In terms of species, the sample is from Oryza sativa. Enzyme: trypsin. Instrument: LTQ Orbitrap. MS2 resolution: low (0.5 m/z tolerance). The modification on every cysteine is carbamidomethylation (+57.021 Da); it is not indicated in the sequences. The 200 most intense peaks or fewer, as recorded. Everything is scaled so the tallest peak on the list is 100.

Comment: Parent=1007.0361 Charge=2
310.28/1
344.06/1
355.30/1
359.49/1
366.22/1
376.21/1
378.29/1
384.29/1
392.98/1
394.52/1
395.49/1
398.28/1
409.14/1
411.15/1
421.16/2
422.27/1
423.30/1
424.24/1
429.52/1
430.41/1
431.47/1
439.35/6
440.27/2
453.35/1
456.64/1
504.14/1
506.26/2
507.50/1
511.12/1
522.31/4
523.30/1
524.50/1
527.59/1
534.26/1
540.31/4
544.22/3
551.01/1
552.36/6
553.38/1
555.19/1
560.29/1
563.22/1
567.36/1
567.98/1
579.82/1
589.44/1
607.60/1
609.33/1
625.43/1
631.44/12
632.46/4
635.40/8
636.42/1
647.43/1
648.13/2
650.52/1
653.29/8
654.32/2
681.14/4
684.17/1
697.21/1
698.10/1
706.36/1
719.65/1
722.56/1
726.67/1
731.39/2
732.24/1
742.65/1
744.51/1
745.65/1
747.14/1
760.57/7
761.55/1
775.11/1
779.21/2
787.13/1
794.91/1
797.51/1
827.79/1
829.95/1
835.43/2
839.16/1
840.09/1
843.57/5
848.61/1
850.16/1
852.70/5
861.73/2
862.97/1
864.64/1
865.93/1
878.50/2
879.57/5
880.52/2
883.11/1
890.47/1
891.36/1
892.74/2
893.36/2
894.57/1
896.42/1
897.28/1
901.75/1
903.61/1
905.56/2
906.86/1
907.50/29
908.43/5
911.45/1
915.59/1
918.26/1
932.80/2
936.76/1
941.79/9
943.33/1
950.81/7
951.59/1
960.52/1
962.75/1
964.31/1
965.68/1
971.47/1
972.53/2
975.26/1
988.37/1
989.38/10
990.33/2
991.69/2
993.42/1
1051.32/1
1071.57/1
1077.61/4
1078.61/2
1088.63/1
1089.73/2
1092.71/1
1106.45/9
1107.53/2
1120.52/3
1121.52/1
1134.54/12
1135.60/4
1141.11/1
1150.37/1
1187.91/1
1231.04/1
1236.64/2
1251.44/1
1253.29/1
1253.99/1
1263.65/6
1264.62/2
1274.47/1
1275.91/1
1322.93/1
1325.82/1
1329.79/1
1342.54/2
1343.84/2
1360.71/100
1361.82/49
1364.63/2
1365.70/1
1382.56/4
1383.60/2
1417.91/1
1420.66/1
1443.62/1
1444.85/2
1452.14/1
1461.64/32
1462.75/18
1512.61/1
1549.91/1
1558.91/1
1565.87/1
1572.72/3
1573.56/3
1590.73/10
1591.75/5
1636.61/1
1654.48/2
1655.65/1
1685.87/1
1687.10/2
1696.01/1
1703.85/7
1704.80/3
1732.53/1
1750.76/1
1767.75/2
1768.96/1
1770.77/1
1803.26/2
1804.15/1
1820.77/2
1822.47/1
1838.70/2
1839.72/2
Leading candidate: IPVLETPEGAVFESNAIAR [firm, 99%]
Modified residues: none
Precursor mass error: -0.1 ppm
Bond coverage: 13 of 18
Residues whose order the peaks leave open: P2-V3, A10-V11, N15-I17, A18-R19
Fragment ions: 544.22 = y5 | 552.36 = b5 | 553.38 = b5 iso1 | 631.44 = y6 | 635.40 = b6-H2O | 636.42 = b6-H2O iso1 | 653.29 = b6 | 654.32 = b6 iso1 | 681.14 = y13++ | 731.39 = y14++ | 760.57 = y7 | 761.55 = y7 iso1 | 852.70 = y16++ | 879.57 = b8 | 880.52 = b8 iso1 | 907.50 = y8 | 908.43 = y8 iso1 | 941.79 = y18-H2O++ | 950.81 = y18++ | 989.38 = b10-H2O or y9-NH3 | 1077.61 = y10 | 1106.45 = b11 | 1107.53 = b11 iso1 | 1134.54 = y11 | 1135.60 = y11 iso1 | 1263.65 = y12 | 1264.62 = y12 iso1 | 1360.71 = y13 | 1361.82 = y13 iso1 | 1364.63 = b13-H2O | 1365.70 = b13-H2O iso1 | 1382.56 = b13 | 1383.60 = b13 iso1 | 1444.85 = y14-NH3 | 1461.64 = y14 | 1462.75 = y14 iso1 | 1572.72 = y15-H2O | 1590.73 = y15 | 1591.75 = y15 iso1 | 1703.85 = y16 | 1704.80 = y16 iso1 | 1767.75 = b17